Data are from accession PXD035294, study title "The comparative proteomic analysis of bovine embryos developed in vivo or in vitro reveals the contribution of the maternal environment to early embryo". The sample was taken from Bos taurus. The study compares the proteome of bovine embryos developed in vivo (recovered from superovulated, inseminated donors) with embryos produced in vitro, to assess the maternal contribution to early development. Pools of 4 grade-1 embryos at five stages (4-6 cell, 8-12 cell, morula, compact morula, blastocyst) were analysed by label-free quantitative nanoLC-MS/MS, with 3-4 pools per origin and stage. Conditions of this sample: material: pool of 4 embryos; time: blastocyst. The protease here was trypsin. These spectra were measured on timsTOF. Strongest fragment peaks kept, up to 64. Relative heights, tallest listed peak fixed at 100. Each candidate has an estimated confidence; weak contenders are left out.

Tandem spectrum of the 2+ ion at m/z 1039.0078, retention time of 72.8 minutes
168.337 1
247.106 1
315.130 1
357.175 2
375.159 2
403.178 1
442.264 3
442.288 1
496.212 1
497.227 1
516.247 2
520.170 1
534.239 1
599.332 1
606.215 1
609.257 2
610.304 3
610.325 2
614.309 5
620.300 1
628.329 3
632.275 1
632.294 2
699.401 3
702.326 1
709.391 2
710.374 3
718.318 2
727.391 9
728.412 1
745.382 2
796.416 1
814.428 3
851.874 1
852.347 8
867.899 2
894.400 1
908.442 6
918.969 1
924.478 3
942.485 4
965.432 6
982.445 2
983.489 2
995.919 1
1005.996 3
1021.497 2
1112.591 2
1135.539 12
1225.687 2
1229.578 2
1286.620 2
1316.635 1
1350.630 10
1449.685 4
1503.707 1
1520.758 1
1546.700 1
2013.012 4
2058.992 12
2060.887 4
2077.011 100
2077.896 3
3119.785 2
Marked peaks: y5 609.257, y7 852.347, y8 965.432, y10 1135.539, y11(2+) 632.294, y12 1350.630, y13 1449.685, b4 442.264, b6 628.329, b7 727.391, b8 814.428, b9 942.485, b11 1112.591, b12 1225.687, y12-CH4SO 1286.620, y14-NH3 1503.707, b6-H2O 610.325, b7-H2O 709.391, b7-NH3 710.374, b8-H2O 796.416, b9-H2O 924.478, a7 699.401, prec 2077.011, internal-QDA 315.130, internal-LQD 357.175
Proposed sequence: LSLQDAVSQGLIDQDM[Oxidation]ATR
ID confidence: very high
Other contenders: none
Formula: C85H145N25O33S; Mass error: -7.1 ppm; Explained intensity: 69%; Bonds covered: 8 of 18; Observed mass: 2076.001 Da; Order not fixed by the main ion series: L1-Q4, D5-A6, G10-L11, D13-Q14, D15-R19